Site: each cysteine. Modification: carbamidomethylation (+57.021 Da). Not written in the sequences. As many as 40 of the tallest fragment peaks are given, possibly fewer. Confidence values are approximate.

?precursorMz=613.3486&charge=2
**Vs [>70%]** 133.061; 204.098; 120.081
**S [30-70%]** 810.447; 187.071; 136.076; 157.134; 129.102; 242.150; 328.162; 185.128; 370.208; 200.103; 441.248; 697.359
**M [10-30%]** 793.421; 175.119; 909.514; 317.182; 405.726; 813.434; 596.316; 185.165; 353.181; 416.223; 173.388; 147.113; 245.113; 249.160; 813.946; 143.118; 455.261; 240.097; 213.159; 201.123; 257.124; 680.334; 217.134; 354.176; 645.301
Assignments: y1 at 133.061; y2 at 204.098; y3 at 317.182; b2 at 200.103; b3 at 328.162; b4 at 441.248; b6 at 697.359; b7 at 810.447; b8 at 909.514; y2-NH3 at 187.071; b6-NH3 at 680.334; b7-NH3 at 793.421; LA-CO internal at 157.134; LA internal at 185.128; LV-CO internal at 185.165; LV internal at 213.159; QL internal at 242.150; QQ internal at 257.124; QQL internal at 370.208
Proposed sequence: AQQLQQLVLAN 99%
Theoretical neutral mass: 1224.6826 Da
Backbone bonds with an ion: 8 of 10
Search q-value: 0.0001
Observed mass: 1224.683 Da

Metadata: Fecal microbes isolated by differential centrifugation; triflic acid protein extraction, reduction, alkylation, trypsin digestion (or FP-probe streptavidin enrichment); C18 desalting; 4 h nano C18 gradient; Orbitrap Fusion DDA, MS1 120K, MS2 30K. Sample details: organism: human gut microbiota; material: fecal microbes (stool). The proteins underwent trypsin digestion. The peptide ions were fragmented by HCD; the mass spectrometer was Orbitrap Fusion.